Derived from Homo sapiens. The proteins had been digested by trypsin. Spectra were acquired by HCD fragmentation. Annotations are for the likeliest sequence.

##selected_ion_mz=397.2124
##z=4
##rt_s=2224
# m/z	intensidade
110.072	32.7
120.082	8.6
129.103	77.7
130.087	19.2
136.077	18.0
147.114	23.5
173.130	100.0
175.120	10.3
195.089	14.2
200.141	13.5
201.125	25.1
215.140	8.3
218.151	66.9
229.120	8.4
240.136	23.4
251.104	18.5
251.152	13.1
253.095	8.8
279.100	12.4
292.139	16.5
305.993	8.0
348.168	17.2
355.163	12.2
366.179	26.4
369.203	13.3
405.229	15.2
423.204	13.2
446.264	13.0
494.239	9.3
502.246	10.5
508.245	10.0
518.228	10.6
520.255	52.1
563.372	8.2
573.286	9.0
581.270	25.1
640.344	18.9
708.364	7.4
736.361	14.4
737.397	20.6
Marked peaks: 110.072 (imm(H)); 129.103 (y1-H2O); 130.087 (y1-NH3); 136.077 (imm(Y)); 147.114 (y1); 173.130 (a2); 195.089 (internal GH); 200.141 (y2-H2O); 201.125 (b2); 218.151 (y2); 229.120 (internal LD); 251.104 (internal DY-CO); 251.152 (internal HL); 279.100 (internal DY); 366.179 (internal HLD); 369.203 (y7^2); 405.229 (internal LPGH); 423.204 (internal GHLD); 446.264 (y4); 520.255 (internal PGHLD); 573.286 (b5); 640.344 (y6); 708.364 (a6); 736.361 (b6); 737.397 (y7)
Candidate: SLEKDYLPGHLDAK (almost certain, 99%)
Modified residues: none
Chemical formula: C71H112N18O23
Precursor mass error: +3.6 ppm
Bond coverage: 8 of 13
Protein match: Izumo sperm-egg fusion protein 1 (IZUMO1, Q8IYV9)
Location: 35-48
Neutral mass: 1584.820 Da
Residues the ladder does not order: S1-L2, E3-D5, G9-H10, L11-D12